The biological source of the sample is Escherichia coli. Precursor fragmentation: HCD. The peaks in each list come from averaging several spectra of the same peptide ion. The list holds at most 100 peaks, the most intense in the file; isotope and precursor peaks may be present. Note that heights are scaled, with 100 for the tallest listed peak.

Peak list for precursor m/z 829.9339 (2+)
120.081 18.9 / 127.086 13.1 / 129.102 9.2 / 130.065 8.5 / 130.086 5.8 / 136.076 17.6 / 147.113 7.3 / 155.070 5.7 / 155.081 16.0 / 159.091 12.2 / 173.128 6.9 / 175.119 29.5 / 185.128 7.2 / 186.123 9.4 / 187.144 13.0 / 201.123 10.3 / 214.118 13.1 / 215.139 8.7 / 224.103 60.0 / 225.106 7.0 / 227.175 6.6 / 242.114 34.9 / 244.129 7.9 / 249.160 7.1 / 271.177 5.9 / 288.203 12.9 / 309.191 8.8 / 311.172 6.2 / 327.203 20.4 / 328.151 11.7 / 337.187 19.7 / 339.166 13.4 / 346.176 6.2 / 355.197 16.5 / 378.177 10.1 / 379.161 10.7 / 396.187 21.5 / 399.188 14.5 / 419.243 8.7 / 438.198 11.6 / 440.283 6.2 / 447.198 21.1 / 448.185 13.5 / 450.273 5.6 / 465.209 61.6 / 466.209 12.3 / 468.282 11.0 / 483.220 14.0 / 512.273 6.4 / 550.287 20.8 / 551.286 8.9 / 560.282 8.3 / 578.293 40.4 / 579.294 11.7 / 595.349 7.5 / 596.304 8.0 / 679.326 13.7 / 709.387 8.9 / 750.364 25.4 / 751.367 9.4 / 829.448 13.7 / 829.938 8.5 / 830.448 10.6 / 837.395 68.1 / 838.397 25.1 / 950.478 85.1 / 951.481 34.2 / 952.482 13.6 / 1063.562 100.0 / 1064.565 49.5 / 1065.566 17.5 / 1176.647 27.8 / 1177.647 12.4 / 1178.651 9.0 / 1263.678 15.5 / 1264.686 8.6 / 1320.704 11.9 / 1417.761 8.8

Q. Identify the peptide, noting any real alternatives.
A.
1. [+27.9949]-VNPGSIILSAEMMLR	firm, 99%

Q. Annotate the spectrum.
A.
127.086: int. PG-CO
155.081: int. PG
173.128: int. SI-CO
175.119: y1+
201.123: int. SI
214.118: a2+
224.103: b2-H2O+
225.106: b2-H2O+ isotope
227.175: int. II
242.114: b2+
271.177: y2-NH3+
288.203: y2+
311.172: a3+
339.166: b3+
355.197: int. PGSI
378.177: b4-H2O+
379.161: b4-NH3+
396.187: b4+
419.243: y3+
465.209: b5-H2O+
466.209: b5-H2O+ isotope
468.282: int. PGSII
483.220: b5+
550.287: y4+
551.286: y4+ isotope
578.293: b6-H2O+
579.294: b6-H2O+ isotope
596.304: b6+
679.326: y5+
709.387: b7+
750.364: y6+
751.367: y6+ isotope
829.938: precursor++
830.448: precursor++ isotope
837.395: y7+
838.397: y7+ isotope
950.478: y8+
951.481: y8+ isotope
952.482: y8+ 2nd isotope
1063.562: y9+
1064.565: y9+ isotope
1065.566: y9+ 2nd isotope
1176.647: y10+
1177.647: y10+ isotope
1178.651: y10+ 2nd isotope
1263.678: y11+
1264.686: y11+ isotope
1320.704: y12+
1417.761: y13+

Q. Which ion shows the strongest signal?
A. m/z 1063.562 represents y9+, namely the last 9 residues (ILSAEMMLR), charge 1+.